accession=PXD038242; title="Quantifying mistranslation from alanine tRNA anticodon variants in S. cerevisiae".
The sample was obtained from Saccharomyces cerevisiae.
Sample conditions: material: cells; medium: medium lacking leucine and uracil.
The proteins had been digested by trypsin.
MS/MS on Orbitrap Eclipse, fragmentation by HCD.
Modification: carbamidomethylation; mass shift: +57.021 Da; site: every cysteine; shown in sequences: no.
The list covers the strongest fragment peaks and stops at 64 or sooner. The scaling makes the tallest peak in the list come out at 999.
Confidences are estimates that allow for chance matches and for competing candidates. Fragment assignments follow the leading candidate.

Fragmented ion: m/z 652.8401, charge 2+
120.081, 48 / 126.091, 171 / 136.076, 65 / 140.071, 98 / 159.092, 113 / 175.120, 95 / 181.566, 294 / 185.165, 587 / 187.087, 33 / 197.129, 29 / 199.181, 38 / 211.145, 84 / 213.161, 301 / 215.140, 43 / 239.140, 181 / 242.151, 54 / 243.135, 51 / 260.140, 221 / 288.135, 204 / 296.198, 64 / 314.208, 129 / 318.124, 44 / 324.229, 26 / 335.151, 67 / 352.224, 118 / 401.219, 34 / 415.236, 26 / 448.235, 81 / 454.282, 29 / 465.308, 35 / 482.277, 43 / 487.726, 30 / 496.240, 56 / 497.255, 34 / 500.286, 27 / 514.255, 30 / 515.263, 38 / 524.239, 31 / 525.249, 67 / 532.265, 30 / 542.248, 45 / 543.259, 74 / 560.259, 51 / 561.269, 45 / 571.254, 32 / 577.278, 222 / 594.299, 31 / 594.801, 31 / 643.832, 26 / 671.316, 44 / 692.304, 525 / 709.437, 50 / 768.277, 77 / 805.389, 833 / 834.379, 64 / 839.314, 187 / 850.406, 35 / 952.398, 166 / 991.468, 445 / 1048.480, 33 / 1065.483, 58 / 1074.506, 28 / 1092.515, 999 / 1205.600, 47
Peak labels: imm W = 159.092, y1 = 175.120, a2 = 185.165, int IT-H2O = 197.129, b2 = 213.161, int IT = 215.140, int EI = 243.135, int TW-CO = 260.140, int TW = 288.135, b3-H2O = 296.198, b3 = 314.208, y2-NH3 = 318.124, y2 = 335.151, int ITW = 401.219, y3 = 448.235, b4-H2O = 482.277, y7-NH3 2+ = 487.726, y7 2+ = 496.240, b4 = 500.286, y4 = 577.278, y9-H2O 2+ = 594.299, y9-H2O 2+ isotope = 594.801, precursor-H2O 2+ = 643.832, y5 = 692.304, y6 = 805.389, y7 = 991.468, y8-H2O = 1074.506, y8 = 1092.515, y9 = 1205.600
Possible sequences:
#1 VITWLDEICR (prob. 0.99)
Chemical formula: C58H93N15O17S
Error: +4.7 ppm
Explained intensity: 68%
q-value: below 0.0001
Protein: Antiviral helicase SKI2 (SKI2, P35207)
Position in protein: 1241-1250
Taxon: Saccharomyces cerevisiae